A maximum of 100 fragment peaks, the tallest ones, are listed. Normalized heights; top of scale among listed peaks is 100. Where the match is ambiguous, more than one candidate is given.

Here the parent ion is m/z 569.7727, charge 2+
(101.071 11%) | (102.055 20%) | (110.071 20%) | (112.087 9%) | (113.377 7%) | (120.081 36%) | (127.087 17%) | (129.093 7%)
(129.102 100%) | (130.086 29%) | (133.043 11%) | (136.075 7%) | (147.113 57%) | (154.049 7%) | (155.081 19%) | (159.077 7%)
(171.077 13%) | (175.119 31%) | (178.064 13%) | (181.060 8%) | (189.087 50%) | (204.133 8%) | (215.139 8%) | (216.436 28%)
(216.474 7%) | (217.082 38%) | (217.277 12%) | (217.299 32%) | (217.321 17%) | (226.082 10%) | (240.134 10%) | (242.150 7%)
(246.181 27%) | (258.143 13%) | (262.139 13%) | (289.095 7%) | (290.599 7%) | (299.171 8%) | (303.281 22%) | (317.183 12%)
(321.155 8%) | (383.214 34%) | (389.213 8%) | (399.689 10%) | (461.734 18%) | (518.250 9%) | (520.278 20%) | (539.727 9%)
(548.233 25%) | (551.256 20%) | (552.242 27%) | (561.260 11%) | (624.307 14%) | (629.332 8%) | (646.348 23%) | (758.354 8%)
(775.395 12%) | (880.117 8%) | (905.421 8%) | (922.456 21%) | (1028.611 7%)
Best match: SEFEKENQK, almost certain
PTMs: none
Theoretical neutral mass: 1137.5302 Da
Precursor mass error: +0.6 ppm
Protein: Early endosome antigen 1 (EEA1, Q15075)
Location: 874-882
Organism: Homo sapiens
Order not fixed by the main ion series: S1-E2, N7-Q8
Explained peaks: [(101.07, "imm Q"), (102.06, "imm E"), (120.08, "imm F"), (129.10, "y1-H2O"), (130.09, "y1-NH3"), (147.11, "y1"), (189.09, "a2"), (217.08, "b2"), (258.14, "y2-NH3"), (389.21, "y3"), (461.73, "y7++"), (518.25, "y4"), (561.26, "prec-NH3++"), (629.33, "y5-NH3"), (646.35, "y5"), (775.40, "y6"), (922.46, "y7")]

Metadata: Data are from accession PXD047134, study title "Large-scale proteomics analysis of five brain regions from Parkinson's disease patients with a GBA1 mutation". The sample comes from Homo sapiens. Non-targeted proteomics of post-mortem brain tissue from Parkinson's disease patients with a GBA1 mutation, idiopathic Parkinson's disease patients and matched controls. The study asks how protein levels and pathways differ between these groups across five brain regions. The sample: material: brain tissue; clinical group: idiopathic Parkinson's disease. Cleavage enzyme: trypsin. Spectra from Q Exactive HF, fragmentation method HCD.